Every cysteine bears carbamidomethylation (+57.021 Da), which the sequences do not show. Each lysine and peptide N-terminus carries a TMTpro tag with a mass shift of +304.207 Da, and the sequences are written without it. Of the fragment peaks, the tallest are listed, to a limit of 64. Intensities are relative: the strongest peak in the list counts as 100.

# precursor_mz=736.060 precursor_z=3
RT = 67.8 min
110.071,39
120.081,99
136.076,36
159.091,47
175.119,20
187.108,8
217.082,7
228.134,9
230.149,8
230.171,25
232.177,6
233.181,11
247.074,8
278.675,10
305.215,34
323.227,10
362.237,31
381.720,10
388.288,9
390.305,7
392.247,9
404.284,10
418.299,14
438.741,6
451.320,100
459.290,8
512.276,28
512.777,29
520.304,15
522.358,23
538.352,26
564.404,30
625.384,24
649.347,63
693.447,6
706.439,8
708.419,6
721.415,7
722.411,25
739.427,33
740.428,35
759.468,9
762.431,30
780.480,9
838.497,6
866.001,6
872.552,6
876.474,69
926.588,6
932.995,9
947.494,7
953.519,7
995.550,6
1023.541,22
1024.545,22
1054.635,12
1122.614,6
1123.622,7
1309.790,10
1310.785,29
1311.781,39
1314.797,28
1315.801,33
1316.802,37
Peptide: SQELNFVMDVNSSK (firm)
Modifications: only the fixed ones
Share of listed intensity explained: 43%
Bonds covered: 13 of 13
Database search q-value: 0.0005
Source protein: Ankyrin repeat and KH domain-containing protein 1 (ANKHD1, Q8IWZ3)
Taxon: Homo sapiens
Peak identities:
  120.081 imm. F
  305.215 tag ion
  392.247 b1
  451.320 y1
  520.304 b2
  538.352 y2
  625.384 y3
  649.347 b3
  721.415 y4-H2O
  739.427 y4
  762.431 b4
  838.497 y5
  876.474 b5
  953.519 y6
  995.550 a6
  1023.541 b6
  1024.545 b6 13C
  1122.614 b7
  1123.622 b7 13C

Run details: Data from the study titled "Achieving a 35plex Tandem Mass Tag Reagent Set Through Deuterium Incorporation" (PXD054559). Derived from Homo sapiens. Sample conditions: material: cells. Proteins were cut into peptides with trypsin. For these spectra the fragmentation method was HCD.